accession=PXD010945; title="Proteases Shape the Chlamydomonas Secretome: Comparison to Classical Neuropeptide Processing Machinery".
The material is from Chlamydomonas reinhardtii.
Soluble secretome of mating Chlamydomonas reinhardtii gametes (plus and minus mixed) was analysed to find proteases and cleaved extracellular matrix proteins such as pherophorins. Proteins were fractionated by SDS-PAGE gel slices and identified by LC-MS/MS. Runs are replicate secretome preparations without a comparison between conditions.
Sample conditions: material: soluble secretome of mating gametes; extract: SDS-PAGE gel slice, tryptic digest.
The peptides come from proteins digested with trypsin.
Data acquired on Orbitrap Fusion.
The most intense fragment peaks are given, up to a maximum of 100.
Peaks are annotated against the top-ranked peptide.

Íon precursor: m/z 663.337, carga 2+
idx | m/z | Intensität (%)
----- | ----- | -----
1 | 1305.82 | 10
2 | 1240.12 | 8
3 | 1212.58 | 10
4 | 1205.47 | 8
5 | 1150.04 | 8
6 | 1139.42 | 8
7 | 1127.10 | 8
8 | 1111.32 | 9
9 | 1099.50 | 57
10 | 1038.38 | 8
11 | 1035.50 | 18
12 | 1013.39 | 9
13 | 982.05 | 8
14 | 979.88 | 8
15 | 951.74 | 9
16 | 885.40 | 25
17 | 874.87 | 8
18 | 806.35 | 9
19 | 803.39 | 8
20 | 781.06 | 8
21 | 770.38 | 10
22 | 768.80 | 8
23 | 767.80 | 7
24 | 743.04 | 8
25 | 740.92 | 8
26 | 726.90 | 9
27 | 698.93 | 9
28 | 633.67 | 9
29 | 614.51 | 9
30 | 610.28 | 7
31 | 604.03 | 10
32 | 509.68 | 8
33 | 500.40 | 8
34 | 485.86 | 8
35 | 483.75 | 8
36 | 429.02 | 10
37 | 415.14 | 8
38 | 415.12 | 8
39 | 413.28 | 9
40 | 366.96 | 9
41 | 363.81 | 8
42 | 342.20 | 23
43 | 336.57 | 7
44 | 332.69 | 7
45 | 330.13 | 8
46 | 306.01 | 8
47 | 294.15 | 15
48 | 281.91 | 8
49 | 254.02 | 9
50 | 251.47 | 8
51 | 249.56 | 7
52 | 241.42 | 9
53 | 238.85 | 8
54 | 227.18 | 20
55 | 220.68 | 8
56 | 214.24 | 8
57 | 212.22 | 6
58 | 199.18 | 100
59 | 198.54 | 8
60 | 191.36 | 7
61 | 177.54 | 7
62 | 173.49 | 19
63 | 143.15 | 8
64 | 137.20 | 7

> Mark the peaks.
y2	294.15
y6	770.38
y7	885.40
y9	1099.50
y10	1212.58
b2	227.18
b3	342.20
y9-CH4SO	1035.50
a2	199.18
internal DVD	330.13

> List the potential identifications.
LIDVDTFEVM[Oxidation]K - almost certain

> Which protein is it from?
Eukaryotic translation initiation factor 3 subunit I (CHLRE_03g194400v5, A8IWL4), residues 214 to 224.

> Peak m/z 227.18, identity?
Peak at m/z 227.18, assigned b2: the first 2 residues (LI), charge 1+.

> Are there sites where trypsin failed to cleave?
No.